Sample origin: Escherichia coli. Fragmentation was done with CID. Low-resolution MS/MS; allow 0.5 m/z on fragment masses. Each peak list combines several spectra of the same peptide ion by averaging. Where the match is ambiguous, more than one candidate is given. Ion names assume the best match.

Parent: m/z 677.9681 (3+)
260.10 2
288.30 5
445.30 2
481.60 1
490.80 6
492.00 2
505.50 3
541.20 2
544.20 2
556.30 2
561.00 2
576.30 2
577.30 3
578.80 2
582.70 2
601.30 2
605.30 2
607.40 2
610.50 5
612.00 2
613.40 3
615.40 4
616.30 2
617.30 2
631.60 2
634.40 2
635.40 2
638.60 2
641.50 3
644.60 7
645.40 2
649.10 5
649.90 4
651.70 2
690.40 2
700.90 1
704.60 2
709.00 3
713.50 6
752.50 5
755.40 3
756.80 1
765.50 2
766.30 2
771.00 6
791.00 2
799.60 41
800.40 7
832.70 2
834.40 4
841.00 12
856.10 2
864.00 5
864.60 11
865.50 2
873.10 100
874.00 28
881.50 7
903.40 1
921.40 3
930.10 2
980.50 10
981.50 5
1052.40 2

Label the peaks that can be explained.
873.10 -> y15^2, 799.60 -> y14^2, 980.50 -> y8, 490.80 -> y8^2, 713.50 -> y12^2, 771.00 -> y13^2, 288.30 -> b2, 981.50 -> y8 13C, 649.10 -> y11^2, 755.40 -> y6, 613.40 -> y10^2, 921.40 -> b8, 260.10 -> a2, 1052.40 -> b9, 556.30 -> y9^2, 541.20 -> y4

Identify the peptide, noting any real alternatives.
TWM[Oxidation]GDEANMPQTLQEHK - 0.99

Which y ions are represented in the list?
y4, y6, y8, y9, y10, y11, y12, y13, y14 and y15.

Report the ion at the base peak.
Identity of m/z 873.10: y15^2 - the last 15 residues (MGDEANMPQTLQEHK), charge 2+.

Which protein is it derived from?
Galactonate operon transcriptional repressor (dgoR, P31460), residues 180 to 196.